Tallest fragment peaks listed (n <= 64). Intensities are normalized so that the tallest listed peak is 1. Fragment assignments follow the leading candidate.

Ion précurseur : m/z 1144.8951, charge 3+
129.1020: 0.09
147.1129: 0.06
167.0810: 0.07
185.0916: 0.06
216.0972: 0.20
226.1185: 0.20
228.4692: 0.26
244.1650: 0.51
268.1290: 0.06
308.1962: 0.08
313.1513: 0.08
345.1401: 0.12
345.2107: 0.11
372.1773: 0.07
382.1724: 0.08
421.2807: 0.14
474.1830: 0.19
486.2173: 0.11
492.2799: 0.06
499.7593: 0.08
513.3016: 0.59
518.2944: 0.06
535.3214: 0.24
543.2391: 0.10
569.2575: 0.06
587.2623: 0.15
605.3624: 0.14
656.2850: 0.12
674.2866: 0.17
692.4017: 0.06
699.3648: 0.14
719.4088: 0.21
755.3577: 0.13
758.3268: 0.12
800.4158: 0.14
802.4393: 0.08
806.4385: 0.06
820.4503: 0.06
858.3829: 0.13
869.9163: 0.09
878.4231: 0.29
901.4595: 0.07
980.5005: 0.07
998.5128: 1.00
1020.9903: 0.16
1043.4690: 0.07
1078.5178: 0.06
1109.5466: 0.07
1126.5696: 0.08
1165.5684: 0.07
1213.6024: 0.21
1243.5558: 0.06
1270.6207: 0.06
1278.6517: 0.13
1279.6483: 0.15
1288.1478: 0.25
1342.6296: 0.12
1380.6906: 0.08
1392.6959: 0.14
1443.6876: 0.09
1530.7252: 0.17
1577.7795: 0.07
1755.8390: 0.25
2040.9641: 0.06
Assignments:
m/z 129.1020: y1-H2O
m/z 147.1129: y1
m/z 167.0810: internal SP-H2O
m/z 185.0916: internal SP
m/z 216.0972: b2
m/z 226.1185: internal PQ
m/z 244.1650: y2
m/z 308.1962: internal PPL
m/z 313.1513: internal PQS
m/z 345.1401: b3
m/z 345.2107: y3
m/z 372.1773: internal EEL
m/z 421.2807: internal PPLL
m/z 474.1830: b4
m/z 486.2173: internal PTTGE
m/z 492.2799: internal PSPPL
m/z 499.7593: y10²⁺
m/z 513.3016: y5
m/z 535.3214: internal PPLLN
m/z 543.2391: internal PQSTE
m/z 569.2575: b5-H2O
m/z 587.2623: b5
m/z 605.3624: internal PSPPLL
m/z 656.2850: b6-H2O
m/z 699.3648: y7
m/z 800.4158: y8
m/z 858.3829: b8
m/z 869.9163: y17-NH3²⁺
m/z 878.4231: y17²⁺
m/z 901.4595: y9
m/z 980.5005: y10-H2O
m/z 998.5128: y10
m/z 1020.9903: y20²⁺
m/z 1109.5466: y11-NH3
m/z 1126.5696: y11
m/z 1165.5684: b11
m/z 1213.6024: y12
m/z 1278.6517: b12
m/z 1279.6483: b12 isotope
m/z 1288.1478: y25²⁺
m/z 1342.6296: y13
m/z 1392.6959: b13
m/z 1443.6876: y14
m/z 1530.7252: y15
m/z 1755.8390: y17
m/z 2040.9641: y20
Top hit: SQEELSPSPPLLNPSTPQSTESQPTTGEPATPK
Reliability: 99%
Alternative assignments: none
Monoisotopic mass: 3431.6580 Da | Precursor error: +1.6 ppm | Intensity explained: 81% | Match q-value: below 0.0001 | From protein: MSL complex subunit 3 (MSL3, Q8N5Y2) | Order not fixed by the main ion series: S1-Q2, S6-S8, P9-L11, P14-T16, P17-Q18, G27-E28, P29-A30

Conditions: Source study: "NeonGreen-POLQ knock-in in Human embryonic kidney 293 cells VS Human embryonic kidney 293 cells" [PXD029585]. Material from Homo sapiens was analysed. Sample conditions: strain: HEK-293T; material: nuclear extract; extract: mNeonGreen-Trap immunoprecipitation. Digestion was done with trypsin. Mass spectrometer Orbitrap Exploris 480, fragmentation HCD.